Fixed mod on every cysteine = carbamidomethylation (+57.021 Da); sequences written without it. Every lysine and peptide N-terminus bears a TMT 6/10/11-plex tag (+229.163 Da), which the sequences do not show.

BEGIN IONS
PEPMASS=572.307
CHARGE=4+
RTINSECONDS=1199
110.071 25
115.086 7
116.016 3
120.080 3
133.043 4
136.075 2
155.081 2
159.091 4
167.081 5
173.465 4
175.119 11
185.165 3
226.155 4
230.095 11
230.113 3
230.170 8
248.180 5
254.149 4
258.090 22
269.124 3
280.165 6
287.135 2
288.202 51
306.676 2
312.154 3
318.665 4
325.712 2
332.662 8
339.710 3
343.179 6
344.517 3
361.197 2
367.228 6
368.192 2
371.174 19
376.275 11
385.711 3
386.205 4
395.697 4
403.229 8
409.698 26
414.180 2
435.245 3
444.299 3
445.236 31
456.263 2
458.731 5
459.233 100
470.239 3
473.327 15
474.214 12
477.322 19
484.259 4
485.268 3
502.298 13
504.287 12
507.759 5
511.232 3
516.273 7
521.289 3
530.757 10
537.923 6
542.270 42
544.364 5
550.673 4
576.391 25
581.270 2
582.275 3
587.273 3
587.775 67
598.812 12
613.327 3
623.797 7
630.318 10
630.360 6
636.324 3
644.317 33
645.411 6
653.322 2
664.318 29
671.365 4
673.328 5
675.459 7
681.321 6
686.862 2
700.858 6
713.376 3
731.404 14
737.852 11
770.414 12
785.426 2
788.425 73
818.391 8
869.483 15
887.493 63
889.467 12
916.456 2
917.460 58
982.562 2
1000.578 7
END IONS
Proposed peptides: {"QYCHEIWVEHVVTK": "99%"}
Modified residues: only the fixed ones
Molecular formula: C99[13C]8H162N24[15N]2O27S
Calculated mass: 2285.2033 Da
Intensity explained: 15%
Species: Chaetomium thermophilum
Residues whose order the peaks leave open: Q1-Y2, H4-E5
Interpreted peaks: 110.07 = imm H, 133.04 = imm C(cam), 136.08 = imm Y, 159.09 = imm W, 230.17 = tag ion, 376.28 = y1, 474.21 = b5^2+, 477.32 = y2, 521.29 = b2, 530.76 = b6^2+, 537.92 = b10^3+, 576.39 = y3, 623.80 = b7^2+, 653.32 = a3, 673.33 = b8^2+, 675.46 = y4, 681.32 = b3, 737.85 = b9^2+

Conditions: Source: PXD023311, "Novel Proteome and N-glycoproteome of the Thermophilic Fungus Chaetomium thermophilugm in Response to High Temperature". Taxon: Thermochaetoides thermophila. Sample conditions: strain: CGMCC 3.17990; material: mycelium; medium: CCM medium; time: 3 days growth; temperature: 30, 50 and 55 °C mixed in one TMT set; fraction: 14. The proteins underwent trypsin digestion. Fragmentation by HCD; spectra measured on Q Exactive Plus.